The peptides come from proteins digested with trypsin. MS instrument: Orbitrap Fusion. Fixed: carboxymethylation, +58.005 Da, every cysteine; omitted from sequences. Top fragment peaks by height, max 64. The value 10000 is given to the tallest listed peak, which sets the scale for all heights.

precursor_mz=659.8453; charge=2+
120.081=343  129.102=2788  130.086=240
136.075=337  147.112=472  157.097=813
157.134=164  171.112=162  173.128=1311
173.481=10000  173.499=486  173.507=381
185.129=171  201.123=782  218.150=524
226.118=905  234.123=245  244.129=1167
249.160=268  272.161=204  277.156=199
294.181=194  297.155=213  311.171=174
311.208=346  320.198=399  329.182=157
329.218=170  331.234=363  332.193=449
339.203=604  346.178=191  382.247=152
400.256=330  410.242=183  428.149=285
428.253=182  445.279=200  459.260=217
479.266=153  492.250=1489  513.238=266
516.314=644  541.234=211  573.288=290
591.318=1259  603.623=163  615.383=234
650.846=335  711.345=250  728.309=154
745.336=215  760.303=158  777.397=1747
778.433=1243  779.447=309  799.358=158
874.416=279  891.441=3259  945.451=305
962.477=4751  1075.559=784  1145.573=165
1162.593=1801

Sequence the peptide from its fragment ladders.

With m/z 659.8453 and charge 2+, the precursor has a neutral mass of 1317.676 Da.

y series read C-terminus first; origin at water plus a proton (19.018):
y1 147.112: +128.094 = K
y2 218.150: +71.038 = A
y3 331.234: +113.084 = L/I
y4 492.250: +161.016 = C(+58.01)
y5 591.318: +99.068 = V
y6 777.397: +186.079 = W
y7 891.441: +114.044 = N
y8 962.477: +71.036 = A
y9 1075.559: +113.082 = L/I
y10 1162.593: +87.034 = S
Step from the last y ion to MH+: 156.09 = a gap consistent with R, or G + V

In the b series, reading runs from the N-terminus and begins at a proton (1.007):
b(n) 157.097: +156.090 = a gap consistent with R, or G + V
b(n) 244.129: +87.032 = S
b(n) 428.253: +184.124 = a gap consistent with A + L/I

Together the steps give (156.090 Da)SLANWVCLAK, with each open stretch written as its mass. L stands for leucine or isoleucine, which have the same mass.

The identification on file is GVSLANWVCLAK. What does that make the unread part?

GV weighs 156.090, for the gap of 156.090.
Peptide mass: 1317.675 Da (calculated).

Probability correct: 99%
What each peak is: a2 = 129.102; y1-NH3 = 130.086; y1 = 147.112; b2 = 157.097; LA-CO internal = 157.134; LA internal = 185.129; y2-NH3 = 201.123; y2 = 218.150; b3-H2O = 226.118; b3 = 244.129; SLA internal = 272.161; y3 = 331.234; b4-H2O = 339.203; a5 = 400.256; b5-H2O = 410.242; b5 = 428.253; y4 = 492.250; y10-NH3^2 = 573.288; y5 = 591.318; p-H2O^2 = 650.846; b7-NH3 = 711.345; y6 = 777.397; y7-NH3 = 874.416; y7 = 891.441; y8-NH3 = 945.451; y8 = 962.477; y9 = 1075.559; y10-NH3 = 1145.573; y10 = 1162.593